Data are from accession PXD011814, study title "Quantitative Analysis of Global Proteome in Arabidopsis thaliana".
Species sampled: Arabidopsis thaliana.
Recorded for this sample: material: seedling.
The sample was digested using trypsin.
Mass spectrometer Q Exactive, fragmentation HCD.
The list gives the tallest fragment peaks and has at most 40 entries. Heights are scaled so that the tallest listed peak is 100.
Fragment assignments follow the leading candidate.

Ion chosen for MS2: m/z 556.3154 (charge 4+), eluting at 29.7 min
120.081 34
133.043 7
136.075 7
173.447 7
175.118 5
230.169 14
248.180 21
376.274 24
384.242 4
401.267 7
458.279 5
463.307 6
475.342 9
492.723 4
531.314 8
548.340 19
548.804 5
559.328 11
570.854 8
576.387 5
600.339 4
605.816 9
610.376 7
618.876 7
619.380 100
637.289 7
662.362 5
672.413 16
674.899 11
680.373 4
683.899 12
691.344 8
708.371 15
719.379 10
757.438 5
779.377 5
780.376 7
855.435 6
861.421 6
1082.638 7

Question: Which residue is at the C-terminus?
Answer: Residue: arginine (R).

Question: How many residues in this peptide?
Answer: Residue count: 15.

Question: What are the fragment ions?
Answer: [(175.118, "y1 +R"), (637.289, "y5"), (605.816, "y8(2+) +DTK[TMT6plex]"), (662.362, "y9(2+) +L"), (719.379, "y10(2+) +N"), (458.279, "b2 +[TMT6plex]-VE"), (559.328, "b3 +T"), (672.413, "b4 +L"), (136.075, "imm Y"), (230.169, "whole tag")]

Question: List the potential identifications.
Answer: [TMT6plex]-VETLLNLDTK[TMT6plex]PYSDR
Match probability: 99%

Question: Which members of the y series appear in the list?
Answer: y1, y5, y8, y9 and y10.

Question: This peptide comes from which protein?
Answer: Glutamine synthetase, chloroplastic/mitochondrial (GLN2, Q43127), residues 62 to 76; the same sequence is also encoded elsewhere (other genes: 2).

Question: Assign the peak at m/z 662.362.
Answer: That peak, m/z 662.362, is y9(2+): the last 9 residues (LDTKPYSDR), charge 2+.

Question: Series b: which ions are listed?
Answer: b2, b3 and b4.